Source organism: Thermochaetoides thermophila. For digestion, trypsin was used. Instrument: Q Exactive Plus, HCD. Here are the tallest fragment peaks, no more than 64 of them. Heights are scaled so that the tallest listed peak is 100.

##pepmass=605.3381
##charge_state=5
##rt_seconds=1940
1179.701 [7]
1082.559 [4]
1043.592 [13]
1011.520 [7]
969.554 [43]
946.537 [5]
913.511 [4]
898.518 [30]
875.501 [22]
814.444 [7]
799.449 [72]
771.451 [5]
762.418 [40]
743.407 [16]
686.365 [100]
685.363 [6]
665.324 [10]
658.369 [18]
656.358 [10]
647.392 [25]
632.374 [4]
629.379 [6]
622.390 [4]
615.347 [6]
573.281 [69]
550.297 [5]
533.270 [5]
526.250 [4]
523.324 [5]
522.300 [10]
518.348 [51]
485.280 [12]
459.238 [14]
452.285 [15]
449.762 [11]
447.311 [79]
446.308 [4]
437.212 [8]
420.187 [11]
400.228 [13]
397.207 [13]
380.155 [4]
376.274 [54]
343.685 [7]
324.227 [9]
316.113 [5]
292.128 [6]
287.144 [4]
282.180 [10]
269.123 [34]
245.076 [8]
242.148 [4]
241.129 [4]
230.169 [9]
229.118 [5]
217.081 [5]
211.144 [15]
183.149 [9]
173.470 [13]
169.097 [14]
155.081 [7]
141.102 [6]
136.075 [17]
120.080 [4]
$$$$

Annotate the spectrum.
376.274 is y1 +K[+229.1629], 447.311 is y2 +A, 518.348 is y3 +A, 647.392 is y4 +E, 762.418 is y5 +D, 875.501 is y6 +L, 946.537 is y7 +A, 1043.592 is y8 +P, 522.300 is y8 2+, 656.358 is y11 2+ +PGN, 459.238 is b2 +[+229.1629]-ND, 573.281 is b3 +N, 686.365 is b4 +L, 799.449 is b5 +L, 898.518 is b6 +V, 969.554 is b7 +A, 1179.701 is b9 +PL, 629.379 is y4-H2O, 658.369 is a4, 771.451 is a5, 141.102 is int(AP-CO), 155.081 is int(PG), 169.097 is int(AP), 183.149 is int(PL-CO), 211.144 is int(PL), 217.081 is int(DE-CO), 229.118 is int(LD), 242.148 is int(IQ), 245.076 is int(DE), 269.123 is int(PGN), 282.180 is int(APL), 292.128 is int(QY), 316.113 is int(DEA), 324.227 is int(PLI), 397.207 is int(PALD), 420.187 is int(QYQ), 437.212 is int(PGNPA), 452.285 is int(PLIQ), 526.250 is int(PALDE), 533.270 is int(IQYQ), 550.297 is int(PGNPAL), 615.347 is int(PLIQY), 743.407 is int(PLIQYQ), 136.075 is Imm-Y, 230.169 is whole tag

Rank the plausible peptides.
1. [+229.1629]-NDNLLVAPLIQYQPGNPALDEAAK[+229.1629] | 99%

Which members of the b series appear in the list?
b2, b3, b4, b5, b6, b7 and b9.